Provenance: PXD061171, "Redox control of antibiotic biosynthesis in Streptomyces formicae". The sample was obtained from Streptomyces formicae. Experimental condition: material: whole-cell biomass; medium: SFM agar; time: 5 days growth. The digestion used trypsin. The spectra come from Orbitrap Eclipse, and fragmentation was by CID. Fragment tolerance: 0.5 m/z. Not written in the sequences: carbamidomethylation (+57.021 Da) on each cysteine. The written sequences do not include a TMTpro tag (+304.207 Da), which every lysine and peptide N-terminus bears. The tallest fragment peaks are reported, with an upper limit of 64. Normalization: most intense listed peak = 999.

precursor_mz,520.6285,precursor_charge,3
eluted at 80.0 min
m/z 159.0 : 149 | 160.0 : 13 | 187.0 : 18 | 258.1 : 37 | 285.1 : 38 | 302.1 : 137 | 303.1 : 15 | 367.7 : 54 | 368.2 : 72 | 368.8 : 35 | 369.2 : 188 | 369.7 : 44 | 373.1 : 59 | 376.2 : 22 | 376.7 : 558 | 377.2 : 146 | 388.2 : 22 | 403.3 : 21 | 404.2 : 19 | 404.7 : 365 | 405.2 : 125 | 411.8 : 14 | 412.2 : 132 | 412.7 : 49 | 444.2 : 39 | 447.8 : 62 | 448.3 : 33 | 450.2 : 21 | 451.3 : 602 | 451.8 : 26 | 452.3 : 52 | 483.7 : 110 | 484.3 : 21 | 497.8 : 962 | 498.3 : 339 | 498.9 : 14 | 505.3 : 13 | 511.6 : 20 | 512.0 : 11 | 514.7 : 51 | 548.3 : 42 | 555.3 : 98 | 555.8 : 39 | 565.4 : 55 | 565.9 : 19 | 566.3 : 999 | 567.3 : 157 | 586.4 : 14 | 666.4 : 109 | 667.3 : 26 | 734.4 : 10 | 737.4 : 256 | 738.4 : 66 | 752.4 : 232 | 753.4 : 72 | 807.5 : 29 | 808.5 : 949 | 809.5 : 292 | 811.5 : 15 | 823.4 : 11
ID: DFVAAWDK
Match confidence: firm, 99%
Modified residues: only the fixed ones
Chemical formula: C61[13C]14H112N12[15N]4O19
Intensity explained: 75%
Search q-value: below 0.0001
Protein's organism: Streptomyces formicae
Peak labels:
159.0,imm(W)
369.2,b4^2
376.7,y3^2
404.7,b5^2
412.2,y4^2
447.8,y5^2
451.3,y1
497.8,b6^2 or y6^2
548.3,y2-H2O
555.3,b7^2
566.3,y2
666.4,b3
667.3,b3 M+1
737.4,b4
738.4,b4 M+1
752.4,y3
753.4,y3 M+1
808.5,b5
809.5,b5 M+1
823.4,y4